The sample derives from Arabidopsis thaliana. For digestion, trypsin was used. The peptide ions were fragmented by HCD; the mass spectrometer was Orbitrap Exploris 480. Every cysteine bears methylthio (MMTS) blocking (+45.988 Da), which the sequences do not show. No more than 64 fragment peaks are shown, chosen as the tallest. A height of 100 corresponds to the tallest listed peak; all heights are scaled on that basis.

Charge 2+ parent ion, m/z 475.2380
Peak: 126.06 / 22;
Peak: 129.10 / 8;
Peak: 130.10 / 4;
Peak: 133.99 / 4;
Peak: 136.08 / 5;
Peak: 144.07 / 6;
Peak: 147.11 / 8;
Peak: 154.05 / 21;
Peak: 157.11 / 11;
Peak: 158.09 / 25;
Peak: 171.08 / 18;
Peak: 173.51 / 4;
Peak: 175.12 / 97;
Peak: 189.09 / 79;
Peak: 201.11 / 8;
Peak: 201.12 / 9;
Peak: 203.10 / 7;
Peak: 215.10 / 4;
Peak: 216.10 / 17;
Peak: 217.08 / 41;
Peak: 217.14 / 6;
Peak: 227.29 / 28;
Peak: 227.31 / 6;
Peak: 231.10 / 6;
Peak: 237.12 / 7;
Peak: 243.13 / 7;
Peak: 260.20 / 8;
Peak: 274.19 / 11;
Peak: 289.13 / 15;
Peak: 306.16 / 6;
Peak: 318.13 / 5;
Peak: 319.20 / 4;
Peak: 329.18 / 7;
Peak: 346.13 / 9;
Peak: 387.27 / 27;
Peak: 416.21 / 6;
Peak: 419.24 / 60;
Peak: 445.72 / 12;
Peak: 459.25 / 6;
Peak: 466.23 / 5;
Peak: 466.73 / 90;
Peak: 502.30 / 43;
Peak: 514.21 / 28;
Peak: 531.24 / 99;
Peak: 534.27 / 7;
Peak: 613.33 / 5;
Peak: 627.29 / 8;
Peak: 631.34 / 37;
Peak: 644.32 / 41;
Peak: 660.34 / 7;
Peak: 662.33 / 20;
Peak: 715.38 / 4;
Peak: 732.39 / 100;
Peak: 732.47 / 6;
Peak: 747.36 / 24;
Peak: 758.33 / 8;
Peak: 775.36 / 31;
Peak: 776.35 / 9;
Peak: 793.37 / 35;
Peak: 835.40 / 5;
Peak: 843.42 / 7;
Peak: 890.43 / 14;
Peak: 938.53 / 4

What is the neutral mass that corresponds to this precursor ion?
Result 948.461 Da; calc: (m/z − 1.00728) × 2.

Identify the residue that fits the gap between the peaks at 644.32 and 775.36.
Subtraction gives 131.04, which matches the residue mass of methionine (M) (131.04).

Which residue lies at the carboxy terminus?
Arginine (R).

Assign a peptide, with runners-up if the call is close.
1) RMQDLMR: 0.99

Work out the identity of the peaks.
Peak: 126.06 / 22 ?;
Peak: 129.10 / 8 ?;
Peak: 130.10 / 4 ?;
Peak: 133.99 / 4 ?;
Peak: 136.08 / 5 ?;
Peak: 144.07 / 6 ?;
Peak: 147.11 / 8 ?;
Peak: 154.05 / 21 ?;
Peak: 157.11 / 11 y1-H2O;
Peak: 158.09 / 25 y1-NH3;
Peak: 171.08 / 18 ?;
Peak: 173.51 / 4 ?;
Peak: 175.12 / 97 y1;
Peak: 189.09 / 79 ?;
Peak: 201.11 / 8 ?;
Peak: 201.12 / 9 ?;
Peak: 203.10 / 7 ?;
Peak: 215.10 / 4 ?;
Peak: 216.10 / 17 ?;
Peak: 217.08 / 41 ?;
Peak: 217.14 / 6 ?;
Peak: 227.29 / 28 ?;
Peak: 227.31 / 6 ?;
Peak: 231.10 / 6 ?;
Peak: 237.12 / 7 ?;
Peak: 243.13 / 7 ?;
Peak: 260.20 / 8 ?;
Peak: 274.19 / 11 ?;
Peak: 289.13 / 15 y2-NH3;
Peak: 306.16 / 6 y2;
Peak: 318.13 / 5 ?;
Peak: 319.20 / 4 ?;
Peak: 329.18 / 7 ?;
Peak: 346.13 / 9 ?;
Peak: 387.27 / 27 ?;
Peak: 416.21 / 6 b3;
Peak: 419.24 / 60 y3;
Peak: 445.72 / 12 ?;
Peak: 459.25 / 6 ?;
Peak: 466.23 / 5 p-H2O++;
Peak: 466.73 / 90 p-NH3++;
Peak: 502.30 / 43 ?;
Peak: 514.21 / 28 b4-NH3;
Peak: 531.24 / 99 b4;
Peak: 534.27 / 7 y4;
Peak: 613.33 / 5 ?;
Peak: 627.29 / 8 b5-NH3;
Peak: 631.34 / 37 ?;
Peak: 644.32 / 41 b5;
Peak: 660.34 / 7 ?;
Peak: 662.33 / 20 y5;
Peak: 715.38 / 4 ?;
Peak: 732.39 / 100 ?;
Peak: 732.47 / 6 ?;
Peak: 747.36 / 24 a6;
Peak: 758.33 / 8 b6-NH3;
Peak: 775.36 / 31 b6;
Peak: 776.35 / 9 ?;
Peak: 793.37 / 35 y6;
Peak: 835.40 / 5 ?;
Peak: 843.42 / 7 ?;
Peak: 890.43 / 14 ?;
Peak: 938.53 / 4 ?

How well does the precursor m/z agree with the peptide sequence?
We calculate m/z 475.2389, so the error is -2.0 ppm.

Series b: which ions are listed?
b3, b4, b5 and b6.

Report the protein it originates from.
Transcription factor GTE6 (GTE6, Q9FT54), residues 90 to 96; number of other genes with the same peptide: 1.